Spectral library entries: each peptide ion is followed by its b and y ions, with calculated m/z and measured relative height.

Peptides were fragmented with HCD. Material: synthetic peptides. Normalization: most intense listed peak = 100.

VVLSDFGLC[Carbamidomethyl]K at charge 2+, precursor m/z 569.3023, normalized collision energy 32
147.113|3 "y1"
199.144|61 "b2"
307.143|33 "y2"
312.228|4 "b3"
420.228|7 "y3"
470.234|1 "y8^2"
477.249|17 "y4"
624.317|31 "y5"
739.344|19 "y6"
826.376|57 "y7"
939.460|100 "y8"
1038.529|10 "y9"

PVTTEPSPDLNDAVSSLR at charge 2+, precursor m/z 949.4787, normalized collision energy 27
175.119|1 "y1"
197.128|10 "b2"
298.176|14 "b3"
375.235|1 "y3"
399.224|6 "b4"
462.267|5 "y4"
528.266|27 "b5"
561.336|2 "y5"
593.807|6 "y11^2"
625.319|2 "b6"
632.373|7 "y6"
637.323|1 "y12^2"
685.849|16 "y13^2"
712.351|3 "b7"
747.400|2 "y7"
750.370|2 "y14^2"
851.418|3 "y16^2"
861.442|4 "y8"
974.527|7 "y9"
1089.553|1 "y10"
1186.606|16 "y11"
1273.638|6 "y12"
1370.691|100 "y13"
1499.734|6 "y14"
1600.781|7 "y15"
1701.829|6 "y16"

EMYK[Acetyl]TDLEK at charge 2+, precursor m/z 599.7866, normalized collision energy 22
147.113|12 "y1"
261.090|15 "b2"
276.155|10 "y2"
388.213|9 "y6^2"
389.239|7 "y3"
424.154|3 "b3"
469.745|92 "y7^2"
504.266|23 "y4"
535.265|9 "y8^2"
594.259|3 "b4"
605.314|100 "y5"
775.420|40 "y6"
923.418|1 "b7"
938.483|47 "y7"
1052.460|2 "b8"

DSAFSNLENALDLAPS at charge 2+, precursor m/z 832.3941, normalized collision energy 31
203.103|100 "y2"
274.103|3 "b3"
274.140|6 "y3"
421.172|2 "b4"
508.204|1 "b5"
735.331|4 "b7"
864.373|2 "b8"
1049.453|5 "b10"
1162.537|1 "b11"
1277.564|3 "b12"

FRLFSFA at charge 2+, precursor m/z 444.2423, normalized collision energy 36
237.123|34 "y2"
304.177|67 "b2"
417.261|23 "b3"
564.329|43 "b4"
651.361|100 "b5"
740.409|11 "y6"
798.430|14 "b6"

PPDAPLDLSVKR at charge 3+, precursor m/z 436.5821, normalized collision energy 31
175.119|23 "y1"
195.113|2 "b2"
201.645|3 "y3^2"
245.161|20 "y4^2"
301.703|46 "y5^2"
303.214|20 "y2"
310.140|9 "b3"
359.216|6 "y6^2"
381.177|75 "b4"
402.282|29 "y3"
415.758|2 "y7^2"
464.285|37 "y8^2"
478.230|10 "b5"
489.314|100 "y4"
499.803|22 "y9^2"
557.317|8 "y10^2"
591.314|17 "b6"
602.398|39 "y5"
605.843|32 "y11^2"
706.341|87 "b7"
717.425|44 "y6"
819.425|2 "b8"
830.509|12 "y7"
927.562|36 "y8"
998.599|9 "y9"
1113.626|9 "y10"

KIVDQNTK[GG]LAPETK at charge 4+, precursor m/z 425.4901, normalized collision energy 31
147.113|14 "y1"
237.632|56 "y4^2"
242.186|6 "b2"
248.160|45 "y2"
273.150|3 "y5^2"
341.255|13 "b3"
377.203|13 "y3"
400.219|2 "b7^2"
450.761|4 "y7^2"
456.282|14 "b4"
474.256|100 "y4"
501.285|4 "y8^2"
518.282|2 "b13^3"
521.288|8 "b8^2"
545.293|18 "y5"
577.830|2 "b9^2"
584.340|7 "b5"
658.377|10 "y6"
698.383|8 "b6"
799.431|14 "b7"
1041.569|2 "b8"

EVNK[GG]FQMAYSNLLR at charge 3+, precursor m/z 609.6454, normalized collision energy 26
175.119|7 "y1"
229.118|11 "b2"
288.203|8 "y2"
301.685|1 "y5^2"
343.161|2 "b3"
366.687|2 "b5^2"
383.216|14 "y6^2"
401.287|7 "y3"
418.735|3 "y7^2"
430.717|4 "b6^2"
484.255|6 "y8^2"
496.237|4 "b7^2"
515.330|20 "y4"
531.755|4 "b8^2"
548.284|2 "y9^2"
585.299|3 "b4"
602.362|77 "y5"
621.819|3 "y10^2"
732.367|4 "b5"
742.888|7 "y11^2"
765.425|100 "y6"
770.367|2 "b12^2"
799.909|24 "y12^2"
836.462|54 "y7"
849.443|1 "y13^2"
860.426|8 "b6"
967.503|33 "y8"
991.467|3 "b7"
1062.504|5 "b8"
1095.562|4 "y9"
1242.630|3 "y10"

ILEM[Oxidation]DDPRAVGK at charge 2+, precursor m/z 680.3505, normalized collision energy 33
147.113|6 "y1"
204.134|12 "y2"
227.175|22 "b2"
303.203|2 "y3"
314.200|6 "y6^2"
356.218|6 "b3"
374.240|2 "y4"
502.745|7 "y9^2"
503.253|4 "b4"
529.253|1 "b9^2"
567.266|17 "y10^2"
618.280|1 "b5"
623.808|19 "y11^2"
627.394|100 "y6"
733.307|7 "b6"
742.421|5 "y7"
857.448|7 "y8"
986.461|1 "b8"
1004.483|9 "y9"
1133.526|14 "y10"
1156.567|2 "b10"
1246.610|2 "y11"